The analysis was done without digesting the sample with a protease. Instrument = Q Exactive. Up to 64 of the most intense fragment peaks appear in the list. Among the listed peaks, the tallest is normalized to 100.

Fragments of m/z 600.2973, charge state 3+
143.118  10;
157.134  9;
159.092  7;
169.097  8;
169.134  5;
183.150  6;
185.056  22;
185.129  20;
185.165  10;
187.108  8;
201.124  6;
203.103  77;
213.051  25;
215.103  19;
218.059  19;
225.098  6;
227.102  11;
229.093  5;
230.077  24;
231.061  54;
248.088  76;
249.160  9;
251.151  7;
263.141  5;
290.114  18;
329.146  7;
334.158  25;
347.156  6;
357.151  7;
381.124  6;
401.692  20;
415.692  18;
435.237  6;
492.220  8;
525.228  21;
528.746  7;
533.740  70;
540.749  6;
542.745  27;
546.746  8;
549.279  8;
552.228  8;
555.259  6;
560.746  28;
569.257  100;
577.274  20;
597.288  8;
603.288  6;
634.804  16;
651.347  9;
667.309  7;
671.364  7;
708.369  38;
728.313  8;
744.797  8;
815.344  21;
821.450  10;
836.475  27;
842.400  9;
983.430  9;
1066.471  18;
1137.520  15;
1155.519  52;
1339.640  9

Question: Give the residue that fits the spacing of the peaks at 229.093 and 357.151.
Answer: For a gap of 128.058, the match is glutamine (Q), with residue mass 128.059.

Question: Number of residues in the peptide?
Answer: 17 residues long.

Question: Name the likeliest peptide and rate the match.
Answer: NNQAYHSPATALAIVDN
Confidence: near certain, 99%

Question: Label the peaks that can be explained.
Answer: 248.088 y2 | 347.156 y3 | 229.093 b2 | 357.151 b3 | 728.313 b6 | 815.344 b7 | 983.430 b9 | 492.220 b9^2 | 542.745 b10^2 | 1155.519 b11 | 634.804 b12^2 | 1339.640 b13 | 230.077 y2-H2O | 231.061 y2-NH3 | 329.146 y3-H2O | 1066.471 b10-H2O | 533.740 b10-H2O^2 | 569.257 b11-H2O^2 | 157.134 internal-AL-CO | 169.097 internal-PA | 185.129 internal-AL | 187.108 internal-VD-CO | 215.103 internal-VD | 225.098 internal-HS

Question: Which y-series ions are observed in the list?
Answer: y2 and y3.

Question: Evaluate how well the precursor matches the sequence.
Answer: m/z calculated: 600.2955. Resulting error: +3.1 ppm.